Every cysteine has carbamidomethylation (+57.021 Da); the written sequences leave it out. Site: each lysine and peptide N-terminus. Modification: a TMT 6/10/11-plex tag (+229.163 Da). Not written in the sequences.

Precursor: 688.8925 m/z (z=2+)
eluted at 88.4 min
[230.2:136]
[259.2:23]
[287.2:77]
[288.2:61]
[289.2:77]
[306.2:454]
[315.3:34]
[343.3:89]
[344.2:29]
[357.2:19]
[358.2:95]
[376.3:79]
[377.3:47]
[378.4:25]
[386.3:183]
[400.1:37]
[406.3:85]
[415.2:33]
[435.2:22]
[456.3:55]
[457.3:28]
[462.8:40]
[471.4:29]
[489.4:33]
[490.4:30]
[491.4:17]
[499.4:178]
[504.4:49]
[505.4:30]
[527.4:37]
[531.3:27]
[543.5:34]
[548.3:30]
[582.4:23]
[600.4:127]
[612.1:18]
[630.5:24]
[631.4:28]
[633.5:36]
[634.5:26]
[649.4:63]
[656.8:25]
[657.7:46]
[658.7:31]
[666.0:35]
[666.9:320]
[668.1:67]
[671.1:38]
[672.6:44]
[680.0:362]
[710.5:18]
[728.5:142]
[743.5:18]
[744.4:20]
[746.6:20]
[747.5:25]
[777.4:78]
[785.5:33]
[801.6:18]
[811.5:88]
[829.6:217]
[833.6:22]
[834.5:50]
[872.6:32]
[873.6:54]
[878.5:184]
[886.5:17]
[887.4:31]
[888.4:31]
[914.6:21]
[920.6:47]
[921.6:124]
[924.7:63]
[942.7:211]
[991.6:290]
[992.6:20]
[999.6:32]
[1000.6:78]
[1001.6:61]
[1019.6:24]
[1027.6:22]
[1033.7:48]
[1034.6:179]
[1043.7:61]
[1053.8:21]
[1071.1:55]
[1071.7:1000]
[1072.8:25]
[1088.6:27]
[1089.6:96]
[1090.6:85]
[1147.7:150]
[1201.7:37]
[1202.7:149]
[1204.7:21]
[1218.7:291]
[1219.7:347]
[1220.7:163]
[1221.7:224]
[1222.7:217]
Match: GVLTQTLEMR (99%)
Mods: only the fixed ones
Elemental formula: C56[13C]4H106N15[15N]O18S
Theoretical neutral mass: 1375.7696 Da
Precursor mass error: +0.6 ppm
Matched intensity: 50%
Backbone bonds with an ion: 9 of 9
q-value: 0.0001
Measured neutral mass: 1375.770 Da
Labelled peaks:
1071.7,b8
306.2,y2
680.0,parent-H2O++
991.6,y8
829.6,b6
942.7,b7
878.5,y7
386.3,b2
499.4,b3
1202.7,b9
728.5,b5
600.4,b4
358.2,a2
811.5,b6-H2O
1090.6,y9
777.4,y6
289.2,y2-NH3
287.2,b1
924.7,b7-H2O
649.4,y5
1043.7,a8
548.3,y4
471.4,a3
631.4,y5-H2O
531.3,y4-NH3
1072.8,b8 isotope
582.4,b4-H2O
259.2,a1
435.2,y3
914.6,a7
992.6,y8 isotope
710.5,b5-H2O

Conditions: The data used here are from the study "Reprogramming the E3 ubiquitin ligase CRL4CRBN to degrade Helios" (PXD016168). Source organism: Homo sapiens. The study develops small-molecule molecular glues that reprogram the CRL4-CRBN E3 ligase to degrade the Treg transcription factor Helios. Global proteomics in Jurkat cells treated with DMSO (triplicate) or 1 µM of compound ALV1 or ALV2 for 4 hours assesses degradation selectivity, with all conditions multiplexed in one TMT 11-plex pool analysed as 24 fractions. Sample details: run type: fraction series; strain: Jurkat; material: cells; health: T-cell acute lymphoblastic leukemia cell line; time: 4 hours; tmt channels: vehicle (DMSO) x3, ALV1 1 µM, ALV2 1 µM; fraction: 11. Enzyme: trypsin. Spectra from Orbitrap Fusion Lumos, fragmentation method CID. Expect fragment mass errors of up to 0.5 m/z.